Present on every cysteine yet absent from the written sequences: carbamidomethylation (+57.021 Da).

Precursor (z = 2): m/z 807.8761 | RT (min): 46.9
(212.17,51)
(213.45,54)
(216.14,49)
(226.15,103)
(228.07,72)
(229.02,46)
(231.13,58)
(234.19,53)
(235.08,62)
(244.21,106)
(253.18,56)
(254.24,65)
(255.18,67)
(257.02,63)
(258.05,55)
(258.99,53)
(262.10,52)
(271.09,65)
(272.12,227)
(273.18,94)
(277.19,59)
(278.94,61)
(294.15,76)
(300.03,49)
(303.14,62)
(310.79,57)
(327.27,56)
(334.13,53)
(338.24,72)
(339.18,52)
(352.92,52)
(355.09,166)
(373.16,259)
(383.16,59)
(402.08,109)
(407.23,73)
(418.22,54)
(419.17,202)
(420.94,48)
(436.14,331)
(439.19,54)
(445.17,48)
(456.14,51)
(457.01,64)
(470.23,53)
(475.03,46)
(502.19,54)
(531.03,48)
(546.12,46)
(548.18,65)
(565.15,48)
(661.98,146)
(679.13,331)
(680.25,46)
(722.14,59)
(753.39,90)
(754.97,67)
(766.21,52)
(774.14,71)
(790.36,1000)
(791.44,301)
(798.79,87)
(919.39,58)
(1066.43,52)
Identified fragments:
* 294.15 = y2+
* 407.23 = y3+
* 1066.43 = y8+
* 271.09 = b3+
* 277.19 = y2-NH3+
* 253.18 = b3-H2O+
* 798.79 = parent-H2O++
Best hit: QAAYDNETEWLFK - 0.90
Modifications: none
Error: +0.9 ppm
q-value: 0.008
Source protein: Uncharacterized protein YbdO (ybdO, O31437)
Position in protein: 151-163
Observed mass: 1613.738 Da

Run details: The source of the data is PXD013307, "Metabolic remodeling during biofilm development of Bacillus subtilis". Species of origin: Bacillus subtilis subsp. subtilis NCIB 3610 = ATCC 6051 = DSM 10. The digestion used trypsin. Spectra were acquired by HCD fragmentation. The fragment scans are low resolution (about ±0.5 m/z).